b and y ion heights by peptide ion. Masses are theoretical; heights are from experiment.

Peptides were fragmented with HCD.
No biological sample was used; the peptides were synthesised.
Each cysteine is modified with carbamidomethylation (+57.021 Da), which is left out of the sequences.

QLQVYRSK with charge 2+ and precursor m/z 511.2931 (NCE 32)
893.520 : 0.11 y7
780.436 : 1.00 y6
652.378 : 0.73 y5
553.309 : 0.78 y4
447.264 : 0.08 y7++
438.240 : 0.27 b7++
390.722 : 0.08 y6++
370.208 : 0.11 b3
242.150 : 0.22 b2
234.145 : 0.08 y2
147.113 : 0.49 y1

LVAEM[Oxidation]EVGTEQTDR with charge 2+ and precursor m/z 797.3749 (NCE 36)
1381.590 : 0.06 y12
1310.553 : 0.03 y11
1181.510 : 0.07 y10
1034.475 : 0.31 y9
905.432 : 0.46 y8
806.364 : 1.00 y7
749.342 : 0.13 y6
689.317 : 0.02 b6
648.295 : 0.12 y5
560.275 : 0.01 b5
519.252 : 0.16 y4
413.239 : 0.05 b4
391.194 : 0.07 y3
290.146 : 0.04 y2
284.197 : 0.10 b3
213.160 : 0.40 b2
175.119 : 0.28 y1

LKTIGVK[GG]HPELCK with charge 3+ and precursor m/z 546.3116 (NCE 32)
1181.609 : 0.38 y9
1025.520 : 0.27 y7
783.382 : 0.40 y6
698.374 : 0.99 y11++
647.850 : 0.41 y10++
646.323 : 0.96 y5
591.308 : 1.00 y9++
562.798 : 0.14 y8++
513.263 : 0.26 y7++
420.228 : 0.23 y3
343.234 : 0.15 b3
323.665 : 0.14 y5++
307.143 : 0.30 y2
242.186 : 0.42 b2
147.113 : 0.39 y1

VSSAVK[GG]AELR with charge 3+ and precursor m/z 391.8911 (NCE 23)
900.526 : 0.09 y7
829.489 : 0.19 y6
730.421 : 0.58 y5
686.383 : 0.05 b6
537.799 : 1.00 y9++
500.277 : 0.10 b9++
494.283 : 0.66 y8++
488.283 : 0.99 y4
450.767 : 0.28 y7++
444.245 : 0.07 b5
417.246 : 0.35 y3
415.248 : 0.53 y6++
365.714 : 0.31 y5++
345.177 : 0.25 b4
343.695 : 0.07 b6++
288.203 : 0.28 y2
187.108 : 0.48 b2
175.119 : 0.13 y1

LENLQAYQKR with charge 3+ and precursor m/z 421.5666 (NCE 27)
906.516 : 0.08 y7
793.432 : 0.65 y6
665.373 : 0.72 y5
594.336 : 0.36 y4
575.304 : 1.00 y9++
510.783 : 0.98 y8++
470.261 : 0.03 b4
453.761 : 0.32 y7++
431.272 : 0.16 y3
397.219 : 0.18 y6++
357.177 : 0.12 b3
333.190 : 0.06 y5++
303.214 : 0.08 y2
297.672 : 0.04 y4++
243.134 : 0.29 b2
216.140 : 0.05 y3++
175.119 : 0.12 y1

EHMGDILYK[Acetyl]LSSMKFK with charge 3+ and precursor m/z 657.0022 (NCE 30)
1286.718 : 0.04 y10
1173.634 : 0.25 y9
1129.535 : 0.13 b9
1010.570 : 0.43 y8
959.429 : 0.35 b8
851.949 : 0.36 y14++
840.465 : 0.85 y7
796.366 : 0.44 b7
786.429 : 0.22 y13++
757.918 : 0.02 y12++
727.381 : 1.00 y6
700.405 : 0.08 y11++
683.282 : 0.41 b6
643.862 : 0.07 y10++
640.349 : 0.26 y5
587.320 : 0.26 y9++
570.198 : 0.13 b5
565.271 : 0.11 b9++
553.317 : 0.12 y4
505.789 : 0.18 y8++
455.171 : 0.01 b4
422.276 : 0.12 y3
420.736 : 0.10 y7++
398.149 : 0.15 b3
364.194 : 0.08 y6++
320.678 : 0.02 y5++
294.181 : 0.20 y2
267.109 : 0.45 b2
147.113 : 0.13 y1

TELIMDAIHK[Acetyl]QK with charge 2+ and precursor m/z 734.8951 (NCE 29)
1322.677 : 0.06 b11
1238.693 : 0.19 y10
1125.609 : 0.39 y9
1024.513 : 0.06 b9
1012.524 : 1.00 y8
881.484 : 0.37 y7
766.457 : 0.20 y6
695.420 : 0.19 y5
619.850 : 0.42 y10++
582.336 : 0.23 y4
563.308 : 0.06 y9++
506.766 : 0.17 y8++
457.266 : 0.19 b4
445.277 : 0.17 y3
344.182 : 0.72 b3
231.098 : 0.72 b2
147.113 : 0.09 y1

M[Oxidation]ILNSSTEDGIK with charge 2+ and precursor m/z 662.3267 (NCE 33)
1176.611 : 0.07 y11
1063.527 : 1.00 y10
950.443 : 1.00 y9
836.400 : 0.52 y8
749.368 : 0.27 y7
662.336 : 0.70 y6
575.286 : 0.06 b5
561.288 : 0.16 y5
532.267 : 0.02 y10++
488.254 : 0.06 b4
432.245 : 0.25 y4
374.211 : 0.78 b3
317.218 : 0.48 y3
261.127 : 0.90 b2
260.197 : 0.04 y2
147.113 : 0.24 y1

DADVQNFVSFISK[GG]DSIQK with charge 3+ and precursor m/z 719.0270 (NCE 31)
1626.849 : 0.03 y13
1512.806 : 0.04 y12
1365.737 : 0.12 y11
1266.669 : 0.42 y10
1179.637 : 0.15 y9
1032.568 : 0.24 y8
1020.523 : 0.04 y17++
985.005 : 0.09 y16++
927.491 : 0.05 y15++
919.484 : 0.58 y7
877.957 : 0.17 y14++
832.452 : 0.13 y6
813.928 : 0.14 y13++
790.337 : 0.06 b7
756.906 : 0.09 y12++
683.372 : 0.09 y11++
643.268 : 0.03 b6
633.838 : 0.13 y10++
590.314 : 0.21 y5
529.225 : 0.04 b5
516.788 : 0.08 y8++
475.287 : 0.13 y4
460.246 : 0.10 y7++
401.167 : 0.15 b4
388.255 : 0.05 y3
302.098 : 1.00 b3
275.171 : 0.10 y2
187.071 : 0.47 b2
147.113 : 0.12 y1

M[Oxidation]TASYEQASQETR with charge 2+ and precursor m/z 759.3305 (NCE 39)
1370.618 : 0.07 y12
1269.571 : 0.32 y11
1198.533 : 0.70 y10
1111.501 : 0.42 y9
948.438 : 0.59 y8
819.396 : 0.53 y7
691.337 : 0.49 y6
620.300 : 0.48 y5
533.268 : 0.13 y4
407.159 : 0.06 b4
405.209 : 0.14 y3
320.127 : 0.21 b3
276.167 : 0.40 y2
249.090 : 1.00 b2
175.119 : 0.51 y1

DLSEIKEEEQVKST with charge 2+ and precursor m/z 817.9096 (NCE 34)
1406.701 : 0.03 y12
1300.627 : 0.12 b11
1201.558 : 0.17 b10
1190.626 : 0.06 y10
1077.542 : 0.23 y9
1073.500 : 0.26 b9
949.447 : 0.13 y8
944.457 : 0.19 b8
820.405 : 0.05 y7
815.415 : 0.23 b7
760.396 : 0.06 y13++
758.380 : 0.25 b13++
703.854 : 0.10 y12++
691.362 : 0.05 y6
686.372 : 0.07 b6
660.338 : 0.02 y11++
595.817 : 0.06 y10++
562.320 : 0.06 y5
558.277 : 0.25 b5
539.275 : 0.04 y9++
537.253 : 0.06 b9++
445.193 : 0.63 b4
434.261 : 0.14 y4
335.193 : 1.00 y3
316.150 : 0.36 b3
229.118 : 0.87 b2
207.098 : 0.12 y2
120.066 : 0.05 y1

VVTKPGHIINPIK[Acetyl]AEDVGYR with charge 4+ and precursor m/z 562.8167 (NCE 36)
1269.768 : 0.02 b12
1059.631 : 0.18 b10
979.484 : 0.65 y8
945.588 : 0.10 b9
832.504 : 0.14 b8
809.379 : 0.73 y7
738.342 : 0.41 y6
720.440 : 0.14 b13++
719.420 : 0.33 b7
635.388 : 0.13 b12++
609.299 : 0.63 y5
578.846 : 0.33 b11++
530.319 : 0.81 b10++
494.272 : 1.00 y4
473.298 : 0.10 b9++
416.756 : 0.17 b8++
395.204 : 0.61 y3
360.214 : 0.17 b7++
338.182 : 0.08 y2
300.192 : 0.08 b3
199.144 : 0.36 b2
175.119 : 0.29 y1